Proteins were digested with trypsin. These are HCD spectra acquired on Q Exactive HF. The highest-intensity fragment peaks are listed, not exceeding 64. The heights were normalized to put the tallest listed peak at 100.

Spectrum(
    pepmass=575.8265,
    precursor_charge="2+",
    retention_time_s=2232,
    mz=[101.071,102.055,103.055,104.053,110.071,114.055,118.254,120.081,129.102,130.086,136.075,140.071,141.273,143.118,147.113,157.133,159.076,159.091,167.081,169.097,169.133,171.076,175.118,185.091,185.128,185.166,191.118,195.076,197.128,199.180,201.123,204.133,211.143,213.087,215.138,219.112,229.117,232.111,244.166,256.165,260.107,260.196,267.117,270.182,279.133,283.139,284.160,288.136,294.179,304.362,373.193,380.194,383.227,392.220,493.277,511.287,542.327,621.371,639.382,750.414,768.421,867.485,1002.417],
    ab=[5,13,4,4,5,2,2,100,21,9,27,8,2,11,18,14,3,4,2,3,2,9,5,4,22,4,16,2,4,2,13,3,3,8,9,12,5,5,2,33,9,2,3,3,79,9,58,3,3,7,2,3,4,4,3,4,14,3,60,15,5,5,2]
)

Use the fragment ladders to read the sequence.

Converting the precursor at m/z 575.8265 (2+) to neutral mass gives 1149.638 Da.

y ladder, read from the C-terminal end, beginning with water plus a proton (19.018):
y1 147.113: +128.095 = K
y2 260.196: +113.083 = L/I
y? 542.327: +282.131 = unidentified residues
y? 639.382: +97.055 = P
y? 768.421: +129.039 = E
y? 867.485: +99.064 = V
Delta mass, final y ion to intact peptide (MH+): 283.16 = unidentified residues

For the b series, read from the N-terminus and start from a proton (1.007):
b1 114.055: +113.048 = A with the terminal +42.01
b2 171.076: +57.021 = G
b3 284.160: +113.084 = L/I
b4 383.227: +99.067 = V

Result: [Acetyl]-AGLVEP{282.131}LK, incomplete where a mass is shown. Each L may be isoleucine.

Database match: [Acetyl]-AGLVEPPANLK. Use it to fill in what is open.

282.131 Da is PAN, whose residues add up to 282.133.
Whole peptide: calculated 1149.639 Da, measured 1149.638.

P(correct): 0.99
Explained peaks:
  102.06 immonium E
  114.06 b1
  129.10 y1-H2O
  130.09 y1-NH3
  147.11 y1
  171.08 b2
  256.17 a3
  260.20 y2
  270.18 internal GLV
  283.14 internal PAN
  284.16 b3
  380.19 internal PPAN
  383.23 b4
  493.28 internal PPANL
  542.33 y5
  639.38 y6
  750.41 y7-H2O
  768.42 y7
  867.49 y8